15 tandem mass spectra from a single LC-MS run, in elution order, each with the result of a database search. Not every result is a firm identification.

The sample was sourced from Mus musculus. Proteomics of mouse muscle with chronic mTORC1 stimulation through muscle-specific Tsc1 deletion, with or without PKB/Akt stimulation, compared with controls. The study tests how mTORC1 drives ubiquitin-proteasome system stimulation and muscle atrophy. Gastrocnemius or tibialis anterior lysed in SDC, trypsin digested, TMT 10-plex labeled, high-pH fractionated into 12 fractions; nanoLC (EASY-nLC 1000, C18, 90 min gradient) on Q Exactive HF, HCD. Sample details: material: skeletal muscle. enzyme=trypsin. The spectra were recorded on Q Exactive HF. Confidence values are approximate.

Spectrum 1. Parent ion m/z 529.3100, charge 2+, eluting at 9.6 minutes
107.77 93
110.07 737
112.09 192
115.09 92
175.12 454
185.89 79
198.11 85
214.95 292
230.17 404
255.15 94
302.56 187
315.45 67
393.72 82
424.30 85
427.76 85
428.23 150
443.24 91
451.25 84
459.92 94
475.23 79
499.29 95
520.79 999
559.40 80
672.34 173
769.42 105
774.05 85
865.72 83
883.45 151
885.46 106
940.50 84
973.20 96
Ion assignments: none made
Suggested sequence: none found
Observed mass: 1056.605 Da

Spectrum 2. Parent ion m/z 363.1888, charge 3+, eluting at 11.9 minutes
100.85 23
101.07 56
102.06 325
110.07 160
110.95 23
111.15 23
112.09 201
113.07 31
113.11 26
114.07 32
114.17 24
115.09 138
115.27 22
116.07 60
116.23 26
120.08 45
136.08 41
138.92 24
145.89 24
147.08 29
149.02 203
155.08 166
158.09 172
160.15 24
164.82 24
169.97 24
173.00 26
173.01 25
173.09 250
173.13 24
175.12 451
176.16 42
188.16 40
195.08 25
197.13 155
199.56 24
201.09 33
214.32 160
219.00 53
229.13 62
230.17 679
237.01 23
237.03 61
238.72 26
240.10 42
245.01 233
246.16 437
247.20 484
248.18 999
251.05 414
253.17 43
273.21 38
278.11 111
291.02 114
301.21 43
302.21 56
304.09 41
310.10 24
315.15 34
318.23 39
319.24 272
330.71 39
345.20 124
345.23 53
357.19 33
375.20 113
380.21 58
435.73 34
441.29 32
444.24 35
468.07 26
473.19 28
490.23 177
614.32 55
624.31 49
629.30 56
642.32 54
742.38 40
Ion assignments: none made
Suggested sequence: none found
Observed mass: 1086.545 Da

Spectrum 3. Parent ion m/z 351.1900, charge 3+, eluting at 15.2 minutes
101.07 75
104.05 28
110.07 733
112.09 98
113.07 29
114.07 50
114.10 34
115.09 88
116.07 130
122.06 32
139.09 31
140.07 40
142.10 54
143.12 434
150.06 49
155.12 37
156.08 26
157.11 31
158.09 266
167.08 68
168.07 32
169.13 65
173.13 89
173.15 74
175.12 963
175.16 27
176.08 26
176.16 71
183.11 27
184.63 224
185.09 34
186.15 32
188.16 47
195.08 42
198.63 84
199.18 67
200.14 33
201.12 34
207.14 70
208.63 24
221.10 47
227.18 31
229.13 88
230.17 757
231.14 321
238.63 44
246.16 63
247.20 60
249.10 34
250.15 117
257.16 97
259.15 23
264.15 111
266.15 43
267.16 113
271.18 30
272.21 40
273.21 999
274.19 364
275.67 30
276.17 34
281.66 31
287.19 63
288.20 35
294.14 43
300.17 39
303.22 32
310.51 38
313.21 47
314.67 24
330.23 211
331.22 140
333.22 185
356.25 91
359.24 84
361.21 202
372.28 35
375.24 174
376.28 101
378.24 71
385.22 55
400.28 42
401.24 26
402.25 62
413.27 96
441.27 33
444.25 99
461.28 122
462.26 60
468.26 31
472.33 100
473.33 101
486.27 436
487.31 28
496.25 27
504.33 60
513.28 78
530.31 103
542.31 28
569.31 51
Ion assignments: none made
Suggested sequence: no confident match
Observed mass: 1050.548 Da

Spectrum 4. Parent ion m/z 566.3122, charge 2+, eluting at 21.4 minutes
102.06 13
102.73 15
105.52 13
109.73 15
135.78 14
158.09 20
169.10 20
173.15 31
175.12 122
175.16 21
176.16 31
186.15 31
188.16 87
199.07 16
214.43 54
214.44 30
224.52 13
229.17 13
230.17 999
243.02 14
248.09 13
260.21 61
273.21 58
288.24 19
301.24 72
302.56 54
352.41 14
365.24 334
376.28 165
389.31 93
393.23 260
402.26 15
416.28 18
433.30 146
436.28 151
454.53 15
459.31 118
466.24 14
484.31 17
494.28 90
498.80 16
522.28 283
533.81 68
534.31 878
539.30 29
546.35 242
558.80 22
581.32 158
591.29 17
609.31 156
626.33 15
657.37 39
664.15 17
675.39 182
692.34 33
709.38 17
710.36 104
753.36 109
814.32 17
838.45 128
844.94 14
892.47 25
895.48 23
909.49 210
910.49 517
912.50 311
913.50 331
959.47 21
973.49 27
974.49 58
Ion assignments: none made
Suggested sequence: none found
Observed mass: 1130.610 Da

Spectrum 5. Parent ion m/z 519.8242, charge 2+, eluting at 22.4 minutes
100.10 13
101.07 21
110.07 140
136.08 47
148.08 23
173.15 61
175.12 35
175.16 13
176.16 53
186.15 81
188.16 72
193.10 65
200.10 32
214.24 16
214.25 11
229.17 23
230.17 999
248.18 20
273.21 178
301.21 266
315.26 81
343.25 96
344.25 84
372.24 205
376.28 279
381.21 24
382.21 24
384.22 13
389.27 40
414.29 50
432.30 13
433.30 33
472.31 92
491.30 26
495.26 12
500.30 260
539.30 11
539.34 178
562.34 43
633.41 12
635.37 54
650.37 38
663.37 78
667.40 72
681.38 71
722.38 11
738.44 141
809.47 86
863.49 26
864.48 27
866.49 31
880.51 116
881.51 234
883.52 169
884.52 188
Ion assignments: none made
Suggested sequence: not identified
Observed mass: 1037.634 Da

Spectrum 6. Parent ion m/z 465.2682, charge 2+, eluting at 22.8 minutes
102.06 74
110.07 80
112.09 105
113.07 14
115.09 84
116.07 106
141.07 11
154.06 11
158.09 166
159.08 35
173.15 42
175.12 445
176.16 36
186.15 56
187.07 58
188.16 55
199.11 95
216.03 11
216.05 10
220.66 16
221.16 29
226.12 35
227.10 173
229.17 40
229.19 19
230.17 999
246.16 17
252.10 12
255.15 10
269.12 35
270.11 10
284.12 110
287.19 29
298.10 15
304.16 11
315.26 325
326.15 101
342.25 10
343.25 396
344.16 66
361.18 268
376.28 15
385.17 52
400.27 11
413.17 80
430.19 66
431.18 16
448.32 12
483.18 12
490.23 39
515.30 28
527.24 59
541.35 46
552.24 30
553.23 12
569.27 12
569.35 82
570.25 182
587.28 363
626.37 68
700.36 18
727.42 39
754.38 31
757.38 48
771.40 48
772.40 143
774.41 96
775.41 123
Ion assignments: none made
Suggested sequence: no reliable match
Observed mass: 928.522 Da

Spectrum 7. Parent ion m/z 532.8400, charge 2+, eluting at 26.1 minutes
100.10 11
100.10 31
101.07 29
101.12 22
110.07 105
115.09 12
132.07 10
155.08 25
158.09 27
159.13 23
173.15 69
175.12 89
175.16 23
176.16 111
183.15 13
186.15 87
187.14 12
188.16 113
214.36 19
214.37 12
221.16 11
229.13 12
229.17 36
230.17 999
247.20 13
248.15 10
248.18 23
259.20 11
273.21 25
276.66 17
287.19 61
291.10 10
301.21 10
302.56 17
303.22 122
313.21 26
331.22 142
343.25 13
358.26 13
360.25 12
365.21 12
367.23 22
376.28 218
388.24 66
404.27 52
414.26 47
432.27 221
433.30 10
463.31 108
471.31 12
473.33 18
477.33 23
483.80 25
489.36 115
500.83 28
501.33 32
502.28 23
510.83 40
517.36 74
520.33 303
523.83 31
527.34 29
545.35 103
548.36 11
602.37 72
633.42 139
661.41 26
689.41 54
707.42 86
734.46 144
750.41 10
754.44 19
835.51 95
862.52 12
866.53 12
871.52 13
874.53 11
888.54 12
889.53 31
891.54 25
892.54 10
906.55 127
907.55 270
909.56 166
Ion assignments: none made
Suggested sequence: no reliable match
Observed mass: 1063.665 Da

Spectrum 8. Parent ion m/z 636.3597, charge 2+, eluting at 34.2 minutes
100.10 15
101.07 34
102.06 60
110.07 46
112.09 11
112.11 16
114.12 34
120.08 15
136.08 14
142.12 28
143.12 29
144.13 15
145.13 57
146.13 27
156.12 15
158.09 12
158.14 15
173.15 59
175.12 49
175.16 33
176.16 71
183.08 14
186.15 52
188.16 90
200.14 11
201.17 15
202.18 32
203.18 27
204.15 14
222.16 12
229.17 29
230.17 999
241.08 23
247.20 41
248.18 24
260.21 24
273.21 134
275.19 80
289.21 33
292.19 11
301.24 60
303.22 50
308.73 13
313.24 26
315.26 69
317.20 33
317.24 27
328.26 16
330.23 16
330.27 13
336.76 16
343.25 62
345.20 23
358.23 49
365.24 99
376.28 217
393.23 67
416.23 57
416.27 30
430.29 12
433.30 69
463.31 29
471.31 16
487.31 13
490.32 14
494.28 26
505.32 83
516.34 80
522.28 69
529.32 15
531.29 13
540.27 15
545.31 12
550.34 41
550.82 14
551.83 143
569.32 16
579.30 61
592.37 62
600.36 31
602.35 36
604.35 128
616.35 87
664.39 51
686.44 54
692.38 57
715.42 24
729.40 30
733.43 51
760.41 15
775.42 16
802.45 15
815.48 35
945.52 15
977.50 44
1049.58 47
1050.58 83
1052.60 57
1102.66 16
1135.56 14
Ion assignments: none made
Suggested sequence: unassigned
Observed mass: 1270.705 Da

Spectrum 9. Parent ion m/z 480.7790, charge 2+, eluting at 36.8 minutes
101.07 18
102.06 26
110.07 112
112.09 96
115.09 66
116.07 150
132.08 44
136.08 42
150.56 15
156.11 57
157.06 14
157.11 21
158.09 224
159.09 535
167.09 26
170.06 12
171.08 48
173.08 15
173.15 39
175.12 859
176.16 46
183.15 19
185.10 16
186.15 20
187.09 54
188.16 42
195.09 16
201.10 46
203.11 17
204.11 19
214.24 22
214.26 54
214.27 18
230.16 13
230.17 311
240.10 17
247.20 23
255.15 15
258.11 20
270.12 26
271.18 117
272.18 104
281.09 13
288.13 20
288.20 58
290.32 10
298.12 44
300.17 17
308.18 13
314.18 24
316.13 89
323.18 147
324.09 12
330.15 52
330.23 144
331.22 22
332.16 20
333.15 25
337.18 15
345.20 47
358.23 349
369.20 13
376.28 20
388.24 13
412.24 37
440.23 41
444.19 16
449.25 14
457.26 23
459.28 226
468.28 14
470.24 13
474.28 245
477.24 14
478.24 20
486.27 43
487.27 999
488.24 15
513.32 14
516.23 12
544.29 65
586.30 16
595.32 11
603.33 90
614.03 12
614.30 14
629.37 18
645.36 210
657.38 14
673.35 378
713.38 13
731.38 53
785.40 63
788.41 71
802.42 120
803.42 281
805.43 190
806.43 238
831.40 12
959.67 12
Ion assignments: none made
Suggested sequence: unknown
Observed mass: 959.543 Da

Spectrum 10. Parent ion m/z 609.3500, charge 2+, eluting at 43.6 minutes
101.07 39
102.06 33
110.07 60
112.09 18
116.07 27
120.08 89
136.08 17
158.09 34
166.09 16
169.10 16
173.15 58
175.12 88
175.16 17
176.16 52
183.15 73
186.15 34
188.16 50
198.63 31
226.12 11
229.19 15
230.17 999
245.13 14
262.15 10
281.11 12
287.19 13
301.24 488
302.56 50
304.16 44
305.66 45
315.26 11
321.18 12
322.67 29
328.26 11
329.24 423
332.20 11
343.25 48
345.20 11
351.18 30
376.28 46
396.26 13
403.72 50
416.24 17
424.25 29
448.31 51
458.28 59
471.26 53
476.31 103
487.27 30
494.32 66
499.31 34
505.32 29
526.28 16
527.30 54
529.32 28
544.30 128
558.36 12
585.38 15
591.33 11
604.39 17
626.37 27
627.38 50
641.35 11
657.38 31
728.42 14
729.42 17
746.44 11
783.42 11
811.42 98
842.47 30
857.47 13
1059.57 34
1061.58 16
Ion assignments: none made
Suggested sequence: not identified
Observed mass: 1216.685 Da

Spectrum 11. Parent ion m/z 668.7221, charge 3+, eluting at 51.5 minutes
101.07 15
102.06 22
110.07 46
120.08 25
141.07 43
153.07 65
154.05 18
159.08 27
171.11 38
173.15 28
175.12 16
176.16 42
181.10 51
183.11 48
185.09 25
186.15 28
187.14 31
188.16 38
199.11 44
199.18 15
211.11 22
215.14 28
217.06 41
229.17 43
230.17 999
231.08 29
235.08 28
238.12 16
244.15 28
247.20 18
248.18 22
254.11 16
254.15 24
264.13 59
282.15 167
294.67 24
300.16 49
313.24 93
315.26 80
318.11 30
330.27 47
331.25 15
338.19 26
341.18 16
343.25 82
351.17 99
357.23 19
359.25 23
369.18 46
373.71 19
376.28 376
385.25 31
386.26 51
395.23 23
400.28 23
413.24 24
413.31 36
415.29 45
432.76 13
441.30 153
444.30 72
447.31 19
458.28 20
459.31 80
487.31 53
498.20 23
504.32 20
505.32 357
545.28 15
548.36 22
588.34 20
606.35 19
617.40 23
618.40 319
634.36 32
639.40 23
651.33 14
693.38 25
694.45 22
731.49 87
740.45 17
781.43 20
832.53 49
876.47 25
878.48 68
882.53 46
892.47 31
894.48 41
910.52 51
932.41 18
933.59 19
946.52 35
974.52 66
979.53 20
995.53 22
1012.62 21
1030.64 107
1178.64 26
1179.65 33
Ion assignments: none made
Suggested sequence: unassigned
Observed mass: 2003.144 Da

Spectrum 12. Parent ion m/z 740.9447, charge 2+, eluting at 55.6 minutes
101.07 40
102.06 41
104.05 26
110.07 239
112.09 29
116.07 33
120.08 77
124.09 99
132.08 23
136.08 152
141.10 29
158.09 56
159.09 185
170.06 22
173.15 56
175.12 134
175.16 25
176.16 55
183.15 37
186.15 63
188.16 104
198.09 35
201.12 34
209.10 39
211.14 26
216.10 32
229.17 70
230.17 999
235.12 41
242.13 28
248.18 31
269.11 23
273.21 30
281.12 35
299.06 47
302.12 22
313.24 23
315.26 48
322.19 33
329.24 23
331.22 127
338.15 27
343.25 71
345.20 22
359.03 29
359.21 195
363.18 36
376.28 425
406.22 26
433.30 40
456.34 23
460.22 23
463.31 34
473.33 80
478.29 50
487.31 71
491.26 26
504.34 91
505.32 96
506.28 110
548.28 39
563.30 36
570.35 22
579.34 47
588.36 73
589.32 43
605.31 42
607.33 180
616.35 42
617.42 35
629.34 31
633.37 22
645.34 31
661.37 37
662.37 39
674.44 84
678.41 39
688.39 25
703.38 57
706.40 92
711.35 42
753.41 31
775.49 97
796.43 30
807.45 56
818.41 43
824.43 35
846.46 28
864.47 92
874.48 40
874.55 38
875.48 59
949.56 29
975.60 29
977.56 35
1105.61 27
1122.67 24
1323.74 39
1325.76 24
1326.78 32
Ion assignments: {"y1": 376.28, "y2": 504.34, "y3": 617.42, "y5": 775.49, "y8": 1122.67, "b1": 359.21, "b4": 706.40, "b6": 864.47, "b7": 977.56, "b8": 1105.61, "y2-NH3": 487.31, "b4-H2O": 688.39, "b6-H2O": 846.46, "a1": 331.22, "a4": 678.41, "a7": 949.56, "imm Q": 101.07, "imm E": 102.06, "imm F": 120.08, "tag ion": 230.17}
Suggested sequence: (tmt)-ELSFSALQK(tmt) - tentative
Observed mass: 1479.875 Da

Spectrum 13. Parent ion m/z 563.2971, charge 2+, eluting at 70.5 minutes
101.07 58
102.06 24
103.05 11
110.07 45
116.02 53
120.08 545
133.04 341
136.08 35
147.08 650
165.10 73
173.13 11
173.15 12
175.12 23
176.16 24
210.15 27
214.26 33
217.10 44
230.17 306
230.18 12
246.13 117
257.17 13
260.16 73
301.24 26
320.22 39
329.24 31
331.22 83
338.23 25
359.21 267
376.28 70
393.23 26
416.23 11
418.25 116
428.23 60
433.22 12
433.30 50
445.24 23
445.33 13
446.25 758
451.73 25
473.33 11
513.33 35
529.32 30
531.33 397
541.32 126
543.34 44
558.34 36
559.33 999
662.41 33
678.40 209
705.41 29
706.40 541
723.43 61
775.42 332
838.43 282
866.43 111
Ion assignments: none made
Suggested sequence: not identified
Observed mass: 1124.580 Da

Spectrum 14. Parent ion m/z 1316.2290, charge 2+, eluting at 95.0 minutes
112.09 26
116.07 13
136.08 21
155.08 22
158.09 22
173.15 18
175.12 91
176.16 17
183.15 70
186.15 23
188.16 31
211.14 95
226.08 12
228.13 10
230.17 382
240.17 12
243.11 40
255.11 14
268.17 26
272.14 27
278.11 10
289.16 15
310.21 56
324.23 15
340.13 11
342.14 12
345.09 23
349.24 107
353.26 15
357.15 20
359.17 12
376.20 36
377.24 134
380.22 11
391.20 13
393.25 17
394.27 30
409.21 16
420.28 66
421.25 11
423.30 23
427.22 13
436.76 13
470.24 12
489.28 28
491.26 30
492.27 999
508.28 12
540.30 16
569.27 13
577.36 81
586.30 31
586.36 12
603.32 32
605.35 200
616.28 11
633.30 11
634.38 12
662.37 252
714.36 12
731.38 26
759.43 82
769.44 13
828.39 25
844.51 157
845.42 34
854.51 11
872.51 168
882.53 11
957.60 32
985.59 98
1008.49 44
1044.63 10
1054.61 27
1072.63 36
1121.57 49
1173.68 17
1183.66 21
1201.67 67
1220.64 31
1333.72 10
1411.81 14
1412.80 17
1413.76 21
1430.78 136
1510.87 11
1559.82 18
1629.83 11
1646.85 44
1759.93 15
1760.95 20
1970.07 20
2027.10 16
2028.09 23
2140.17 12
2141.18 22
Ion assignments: none made
Suggested sequence: no peptide assigned
Observed mass: 2630.443 Da

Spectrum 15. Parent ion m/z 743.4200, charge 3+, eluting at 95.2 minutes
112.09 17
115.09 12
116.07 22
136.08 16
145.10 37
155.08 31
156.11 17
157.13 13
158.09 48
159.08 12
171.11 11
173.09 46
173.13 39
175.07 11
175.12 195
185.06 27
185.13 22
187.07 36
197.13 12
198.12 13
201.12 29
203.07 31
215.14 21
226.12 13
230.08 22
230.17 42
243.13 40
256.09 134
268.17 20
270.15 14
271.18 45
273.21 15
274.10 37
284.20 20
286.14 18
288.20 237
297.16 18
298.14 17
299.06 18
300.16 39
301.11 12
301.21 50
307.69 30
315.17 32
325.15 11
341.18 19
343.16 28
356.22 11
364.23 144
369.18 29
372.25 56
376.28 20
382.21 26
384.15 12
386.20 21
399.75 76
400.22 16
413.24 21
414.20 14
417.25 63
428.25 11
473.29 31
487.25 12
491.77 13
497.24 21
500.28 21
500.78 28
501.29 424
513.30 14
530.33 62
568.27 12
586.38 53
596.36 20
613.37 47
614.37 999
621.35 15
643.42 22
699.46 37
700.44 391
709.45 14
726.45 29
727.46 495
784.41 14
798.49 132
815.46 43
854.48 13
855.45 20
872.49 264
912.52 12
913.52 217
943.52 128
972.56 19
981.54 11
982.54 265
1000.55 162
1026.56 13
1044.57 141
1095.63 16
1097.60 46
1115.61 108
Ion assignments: none made
Suggested sequence: none found
Observed mass: 2227.238 Da